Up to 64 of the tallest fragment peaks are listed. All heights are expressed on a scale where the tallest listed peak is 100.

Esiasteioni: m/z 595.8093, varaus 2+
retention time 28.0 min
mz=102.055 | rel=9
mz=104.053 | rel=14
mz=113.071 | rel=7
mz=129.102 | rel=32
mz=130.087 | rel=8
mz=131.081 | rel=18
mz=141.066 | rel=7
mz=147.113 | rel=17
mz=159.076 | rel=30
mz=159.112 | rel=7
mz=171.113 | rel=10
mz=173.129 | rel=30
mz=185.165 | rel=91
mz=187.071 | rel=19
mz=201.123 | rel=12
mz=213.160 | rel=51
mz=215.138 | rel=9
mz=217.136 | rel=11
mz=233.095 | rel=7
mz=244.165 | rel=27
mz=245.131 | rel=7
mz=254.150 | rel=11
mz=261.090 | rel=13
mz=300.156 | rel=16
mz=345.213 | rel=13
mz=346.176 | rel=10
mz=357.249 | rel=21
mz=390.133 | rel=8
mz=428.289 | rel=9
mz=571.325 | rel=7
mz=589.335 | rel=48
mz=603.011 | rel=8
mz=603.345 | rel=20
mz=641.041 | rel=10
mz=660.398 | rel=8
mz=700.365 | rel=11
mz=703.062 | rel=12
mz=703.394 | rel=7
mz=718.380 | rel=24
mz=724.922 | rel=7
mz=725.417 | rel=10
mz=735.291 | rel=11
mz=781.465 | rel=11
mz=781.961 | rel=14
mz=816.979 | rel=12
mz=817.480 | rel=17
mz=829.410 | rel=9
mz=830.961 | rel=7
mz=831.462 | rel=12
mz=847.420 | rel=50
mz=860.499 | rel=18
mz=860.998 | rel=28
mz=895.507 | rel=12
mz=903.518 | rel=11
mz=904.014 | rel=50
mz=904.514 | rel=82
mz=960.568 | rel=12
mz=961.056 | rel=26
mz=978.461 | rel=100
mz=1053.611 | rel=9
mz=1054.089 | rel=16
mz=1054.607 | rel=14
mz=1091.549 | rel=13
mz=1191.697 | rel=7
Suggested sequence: VLMEEPFTPK
Match confidence: firm, 99%
Calculated mass: 1189.6053 Da | Cleavages seen: 8 of 9 | Residues whose order the peaks leave open: P6-F7
Fragment annotation:
102.055,immonium E
104.053,immonium M
129.102,y1-H2O
130.087,y1-NH3
147.113,y1
185.165,a2
213.160,b2
244.165,y2
345.213,y3
346.176,int. PFT
390.133,int. MEE
571.325,y5-H2O
589.335,y5
700.365,y6-H2O
718.380,y6
829.410,y7-H2O
847.420,y7
978.461,y8
1091.549,y9

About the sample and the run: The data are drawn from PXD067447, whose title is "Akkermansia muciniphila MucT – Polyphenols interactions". The biological source of the sample is Akkermansia muciniphila ATCC BAA-835. Experimental condition: strain: MucT (ATCC BAA-835); material: cells; medium: basal medium; treatment: vehicle control; time: 21 h. Cleavage enzyme: trypsin. Note that the data were acquired on Orbitrap Exploris 480 with HCD fragmentation.